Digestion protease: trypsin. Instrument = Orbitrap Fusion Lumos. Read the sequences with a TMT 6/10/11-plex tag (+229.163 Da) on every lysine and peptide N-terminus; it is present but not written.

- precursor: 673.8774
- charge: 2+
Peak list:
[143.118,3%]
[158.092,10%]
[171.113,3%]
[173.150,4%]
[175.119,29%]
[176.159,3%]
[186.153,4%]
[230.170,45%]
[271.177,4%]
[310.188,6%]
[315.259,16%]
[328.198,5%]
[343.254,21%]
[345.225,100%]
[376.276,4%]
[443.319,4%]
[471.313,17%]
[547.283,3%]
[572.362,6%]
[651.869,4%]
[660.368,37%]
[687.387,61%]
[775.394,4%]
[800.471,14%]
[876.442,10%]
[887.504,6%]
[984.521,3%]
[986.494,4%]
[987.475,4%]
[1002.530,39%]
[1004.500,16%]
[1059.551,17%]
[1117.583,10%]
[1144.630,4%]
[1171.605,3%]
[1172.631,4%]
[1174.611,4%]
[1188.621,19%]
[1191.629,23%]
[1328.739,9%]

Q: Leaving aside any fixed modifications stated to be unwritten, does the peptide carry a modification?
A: None to report.

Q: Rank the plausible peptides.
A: LQTDLSDGLR
P(correct): 0.99
Alternatives: none in contention

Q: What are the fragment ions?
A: {"y_1": 175.119, "y_3": 345.225, "y_5": 547.283, "y_6": 660.368, "y_7": 775.394, "y_8": 876.442, "y_9": 1004.500, "b_1": 343.254, "b_2": 471.313, "b_3": 572.362, "b_4": 687.387, "b_5": 800.471, "b_6": 887.504, "b_7": 1002.530, "b_8": 1059.551, "b_9": 1172.631, "y_1-NH3": 158.092, "y_2-NH3": 271.177, "y_3-NH3": 328.198, "y_9-H2O": 986.494, "y_9-NH3": 987.475, "b_7-H2O": 984.521, "a_1": 315.259, "a_2": 443.319, "int. GL-CO": 143.118, "int. GL": 171.113, "tag ion": 230.170}